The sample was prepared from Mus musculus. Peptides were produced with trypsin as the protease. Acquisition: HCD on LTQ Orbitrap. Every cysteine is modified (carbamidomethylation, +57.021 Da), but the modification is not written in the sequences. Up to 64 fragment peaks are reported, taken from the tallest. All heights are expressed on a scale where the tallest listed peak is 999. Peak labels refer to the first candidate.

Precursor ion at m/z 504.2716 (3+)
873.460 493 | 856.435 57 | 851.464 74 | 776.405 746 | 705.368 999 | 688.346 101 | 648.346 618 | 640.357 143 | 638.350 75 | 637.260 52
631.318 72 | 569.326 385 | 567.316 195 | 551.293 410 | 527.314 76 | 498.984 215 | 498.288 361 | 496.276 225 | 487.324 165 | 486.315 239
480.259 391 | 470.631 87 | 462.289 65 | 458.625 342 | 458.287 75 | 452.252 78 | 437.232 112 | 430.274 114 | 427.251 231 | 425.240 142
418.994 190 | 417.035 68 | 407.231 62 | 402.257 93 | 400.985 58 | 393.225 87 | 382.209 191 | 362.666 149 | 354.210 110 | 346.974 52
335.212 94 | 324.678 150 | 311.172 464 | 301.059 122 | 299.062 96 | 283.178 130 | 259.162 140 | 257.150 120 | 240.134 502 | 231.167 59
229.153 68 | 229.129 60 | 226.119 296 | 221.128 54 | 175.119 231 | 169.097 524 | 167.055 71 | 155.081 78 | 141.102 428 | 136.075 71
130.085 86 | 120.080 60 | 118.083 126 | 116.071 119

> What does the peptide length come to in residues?
Peptide length = 16 residues.

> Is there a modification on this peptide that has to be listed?
Yes, the peptide bears dimethylation on the N-terminus.

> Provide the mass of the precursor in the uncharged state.
1509.793 Da, which is the difference m/z − 1.00728 multiplied by 3.

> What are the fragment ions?
y1+ +R (175.119) | y3+ +FA (393.225) | y4+ +S (480.259) | y5+ +A (551.293) | y6+ +P (648.346) | y6++ (324.678) | y7+ +G (705.368) | y8+ +A (776.405) | y9+ +P (873.460) | y9++ (437.232) | b2+ +(+28.03)-DL (257.150) | b4+ +PA (425.240) | b5+ +A (496.276) | b6+ +A (567.316) | b7+ +A (638.350) | y2-NH3+ (229.129) | y6-NH3+ (631.318) | y7-NH3+ (688.346) | y9-NH3+ (856.435) | b4-H2O+ (407.231) | a1+ (116.071) | a2+ (229.153) | int. PA-CO (141.102) | int. GP (155.081) | int. PA (169.097) | int. PAG (226.119) | int. PAA (240.134) | int. PAAA (311.172) | int. PAAAA (382.209) | Imm-F (120.080)

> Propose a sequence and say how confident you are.
1. (+28.03)-DLPAAAAPAGPASFAR | 90%

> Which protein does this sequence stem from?
6-phosphogluconolactonase (Pgls, Q9CQ60), residues 57 to 72 (other genes whose proteins hold it: 1).

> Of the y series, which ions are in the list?
y1, y3, y4, y5, y6, y7, y8 and y9.

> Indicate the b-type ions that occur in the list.
b2, b4, b5, b6 and b7.

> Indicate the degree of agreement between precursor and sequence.
m/z calculated: 504.2719. Resulting error: -0.7 ppm.